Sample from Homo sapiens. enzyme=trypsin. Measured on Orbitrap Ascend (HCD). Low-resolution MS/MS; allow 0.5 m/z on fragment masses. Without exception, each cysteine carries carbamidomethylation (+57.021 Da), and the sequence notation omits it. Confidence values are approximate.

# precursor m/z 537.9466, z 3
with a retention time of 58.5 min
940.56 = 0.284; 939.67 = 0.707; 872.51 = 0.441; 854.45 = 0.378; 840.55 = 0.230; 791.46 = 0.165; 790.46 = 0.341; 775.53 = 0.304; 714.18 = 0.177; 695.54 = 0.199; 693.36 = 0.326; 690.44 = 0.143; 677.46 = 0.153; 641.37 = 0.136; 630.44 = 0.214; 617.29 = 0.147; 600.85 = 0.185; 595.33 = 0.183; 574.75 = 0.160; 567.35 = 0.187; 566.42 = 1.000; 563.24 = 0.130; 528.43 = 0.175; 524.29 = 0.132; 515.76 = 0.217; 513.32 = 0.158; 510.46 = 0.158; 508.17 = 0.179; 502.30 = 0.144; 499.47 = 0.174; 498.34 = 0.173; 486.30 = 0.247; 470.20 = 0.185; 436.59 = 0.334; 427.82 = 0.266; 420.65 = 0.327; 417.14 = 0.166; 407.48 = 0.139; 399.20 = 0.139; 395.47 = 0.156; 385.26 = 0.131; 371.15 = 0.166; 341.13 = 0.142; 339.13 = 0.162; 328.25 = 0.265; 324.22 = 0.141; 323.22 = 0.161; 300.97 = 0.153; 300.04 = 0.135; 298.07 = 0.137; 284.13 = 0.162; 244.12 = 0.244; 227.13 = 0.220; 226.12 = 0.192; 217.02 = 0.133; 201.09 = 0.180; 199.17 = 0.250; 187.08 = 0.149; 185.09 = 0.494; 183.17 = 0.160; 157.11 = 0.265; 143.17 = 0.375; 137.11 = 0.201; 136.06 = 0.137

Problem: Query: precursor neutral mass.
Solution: The calculation (m/z − 1.00728) × 3 returns 1610.818 Da.

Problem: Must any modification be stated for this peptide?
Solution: Yes (a heavy SILAC label on R15).

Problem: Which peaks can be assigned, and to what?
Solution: 185.09 [y(1)+ +R[+10.0083]] | 486.30 [y(4)+ +DSV] | 617.29 [y(5)+ +M] | 775.53 [y(7)+ +GT] | 872.51 [y(8)+ +P] | 436.59 [y(8)++] | 143.17 [a(2)+] | 284.13 [y(2)+ or b(3)+] | 371.15 [y(3)+ or b(7)++] | 498.34 [b(5)+ or b(10)++]

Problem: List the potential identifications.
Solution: AVLVDLEPGTMDSVR[+10.0083] (0.99)